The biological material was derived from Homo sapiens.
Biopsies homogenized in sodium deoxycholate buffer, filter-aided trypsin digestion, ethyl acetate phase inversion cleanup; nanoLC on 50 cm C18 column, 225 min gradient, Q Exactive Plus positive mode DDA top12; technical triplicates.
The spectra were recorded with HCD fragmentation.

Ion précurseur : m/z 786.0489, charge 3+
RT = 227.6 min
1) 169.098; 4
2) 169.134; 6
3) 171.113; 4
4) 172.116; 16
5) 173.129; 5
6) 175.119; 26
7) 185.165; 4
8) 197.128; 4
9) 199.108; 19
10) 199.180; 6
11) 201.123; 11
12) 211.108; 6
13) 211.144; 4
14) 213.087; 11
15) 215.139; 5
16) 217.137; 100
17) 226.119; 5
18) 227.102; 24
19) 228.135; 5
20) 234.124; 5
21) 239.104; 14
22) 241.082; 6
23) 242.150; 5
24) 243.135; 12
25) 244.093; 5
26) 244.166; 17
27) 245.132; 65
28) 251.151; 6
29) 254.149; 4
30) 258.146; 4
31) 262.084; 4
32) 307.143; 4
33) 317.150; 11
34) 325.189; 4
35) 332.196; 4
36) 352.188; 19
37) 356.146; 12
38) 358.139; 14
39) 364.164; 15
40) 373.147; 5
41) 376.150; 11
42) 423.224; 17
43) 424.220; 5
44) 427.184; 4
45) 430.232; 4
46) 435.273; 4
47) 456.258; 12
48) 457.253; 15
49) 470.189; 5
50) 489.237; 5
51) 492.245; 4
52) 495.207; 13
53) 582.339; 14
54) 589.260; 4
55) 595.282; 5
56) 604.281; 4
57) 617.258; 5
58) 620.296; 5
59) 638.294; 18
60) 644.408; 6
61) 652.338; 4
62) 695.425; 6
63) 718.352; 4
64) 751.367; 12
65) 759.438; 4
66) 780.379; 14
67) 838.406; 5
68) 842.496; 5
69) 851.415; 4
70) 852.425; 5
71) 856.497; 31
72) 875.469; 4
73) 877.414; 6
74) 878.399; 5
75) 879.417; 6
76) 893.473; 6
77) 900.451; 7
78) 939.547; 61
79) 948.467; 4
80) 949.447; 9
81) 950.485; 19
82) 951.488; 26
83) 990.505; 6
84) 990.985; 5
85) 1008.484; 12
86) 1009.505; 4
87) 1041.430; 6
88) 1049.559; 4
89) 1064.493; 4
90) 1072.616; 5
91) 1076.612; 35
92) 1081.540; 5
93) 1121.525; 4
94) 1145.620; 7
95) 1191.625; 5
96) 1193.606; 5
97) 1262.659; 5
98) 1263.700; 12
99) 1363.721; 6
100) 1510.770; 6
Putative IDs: {"MLMPEENFTADHPFLFFIR with an M+1 precursor": "likely", "MLMPEEN[Deamidated]FTADHPFLFFIR": "long shot"}
Either deamidation, or the instrument picked a heavier isotope.
Protein: Leukocyte elastase inhibitor (SERPINB1, P30740) | Residues: 345-363 | Protein's organism: Homo sapiens | Neutral mass: 2355.125 Da (M+1 peak)
Peak labels, assuming the first:
y1: 175.119
y3: 435.273
y4: 582.339
y5: 695.425
y6: 842.496
y7: 939.547
y8: 1076.612
y9: 1191.625
y10: 1262.659
y11: 1363.721
y12: 1510.770
y16++: 990.505
b2: 245.132
b15-H2O++: 878.399
a2: 217.137
int. PEE: 356.146
int. PEEN: 470.189
int. PEENF: 617.258